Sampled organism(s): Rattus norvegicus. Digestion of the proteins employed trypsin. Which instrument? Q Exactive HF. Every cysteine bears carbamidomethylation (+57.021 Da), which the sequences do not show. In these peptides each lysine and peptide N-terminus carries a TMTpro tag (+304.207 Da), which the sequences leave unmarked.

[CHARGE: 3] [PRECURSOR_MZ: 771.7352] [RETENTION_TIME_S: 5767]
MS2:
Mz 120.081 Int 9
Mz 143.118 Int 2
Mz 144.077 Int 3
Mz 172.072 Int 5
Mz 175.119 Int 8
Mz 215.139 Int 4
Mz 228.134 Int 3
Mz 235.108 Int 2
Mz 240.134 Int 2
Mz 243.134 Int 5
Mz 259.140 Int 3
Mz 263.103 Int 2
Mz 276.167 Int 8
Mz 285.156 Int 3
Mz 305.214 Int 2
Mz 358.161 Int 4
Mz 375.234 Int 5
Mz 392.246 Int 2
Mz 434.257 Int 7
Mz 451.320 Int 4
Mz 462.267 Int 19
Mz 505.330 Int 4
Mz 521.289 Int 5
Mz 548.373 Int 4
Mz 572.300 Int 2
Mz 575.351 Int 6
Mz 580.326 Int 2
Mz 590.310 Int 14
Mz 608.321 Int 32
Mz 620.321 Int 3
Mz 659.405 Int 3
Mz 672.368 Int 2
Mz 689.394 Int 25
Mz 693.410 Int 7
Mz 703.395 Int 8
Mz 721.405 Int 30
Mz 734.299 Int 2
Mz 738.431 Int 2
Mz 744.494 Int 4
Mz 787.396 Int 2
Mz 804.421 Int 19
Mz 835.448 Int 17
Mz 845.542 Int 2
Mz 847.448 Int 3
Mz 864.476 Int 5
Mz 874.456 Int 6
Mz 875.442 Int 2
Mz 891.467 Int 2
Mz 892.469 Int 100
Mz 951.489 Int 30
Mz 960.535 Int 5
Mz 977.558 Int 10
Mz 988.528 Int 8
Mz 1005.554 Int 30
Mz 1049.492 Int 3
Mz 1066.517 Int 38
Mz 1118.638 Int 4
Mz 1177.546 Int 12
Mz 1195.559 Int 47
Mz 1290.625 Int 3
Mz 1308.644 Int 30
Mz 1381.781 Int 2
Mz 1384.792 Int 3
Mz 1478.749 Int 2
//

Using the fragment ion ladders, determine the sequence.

The precursor at m/z 771.7352, charge 3+, has a neutral mass of 2312.184 Da.

y series, C-terminal end first, starting from the mass of water plus a proton (19.018):
y1 175.119: +156.101 = R
y2 276.167: +101.048 = T
y3 375.234: +99.067 = V
y4 462.267: +87.033 = S
y5 575.351: +113.084 = L/I
y6 689.394: +114.043 = N
y7 804.421: +115.027 = D
y8 951.489: +147.068 = F
y9 1066.517: +115.028 = D
y10 1195.559: +129.042 = E
y11 1308.644: +113.085 = L/I
y13 1478.749: +170.105 = a gap consistent with A + V, or G + L/I
Delta (MH+ - last y): 834.44 = unidentified residues

Start at 1.007 (a proton) and follow the b series from the N-terminus:
b1 434.257: +433.250 = E with the terminal +304.21
b2 521.289: +87.032 = S
b3 608.321: +87.032 = S
b4 721.405: +113.084 = L/I
b5 835.448: +114.043 = N
b6 892.469: +57.021 = G
b7 1005.554: +113.085 = L/I
b8 1118.638: +113.084 = L/I

The match is ESSINGLLEDFDNISVTR (calculated mass 2312.182 Da). Telling L from I takes more than these masses.

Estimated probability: 99%
Fragment matches: 120.081 [immonium F], 144.077 [internal NG-CO], 172.072 [internal NG], 175.119 [y1], 215.139 [internal LE-CO], 228.134 [internal IN], 235.108 [internal DF-CO], 243.134 [internal LE], 259.140 [y2-NH3], 263.103 [internal DF], 276.167 [y2], 285.156 [internal ING], 305.214 [intact tag], 358.161 [internal LED], 375.234 [y3], 434.257 [b1], 462.267 [y4], 521.289 [b2], 575.351 [y5], 580.326 [a3], 590.310 [b3-H2O], 608.321 [b3], 672.368 [y6-NH3], 689.394 [y6], 693.410 [a4], 703.395 [b4-H2O], 721.405 [b4], 787.396 [y7-NH3], 804.421 [y7], 835.448 [b5], 864.476 [a6], 874.456 [b6-H2O], 875.442 [b6-NH3], 892.469 [b6], 951.489 [y8], 977.558 [a7], 988.528 [b7-NH3], 1005.554 [b7], 1049.492 [y9-NH3], 1066.517 [y9], 1118.638 [b8], 1177.546 [y10-H2O], 1195.559 [y10], 1290.625 [y11-H2O], 1308.644 [y11], 1478.749 [y13]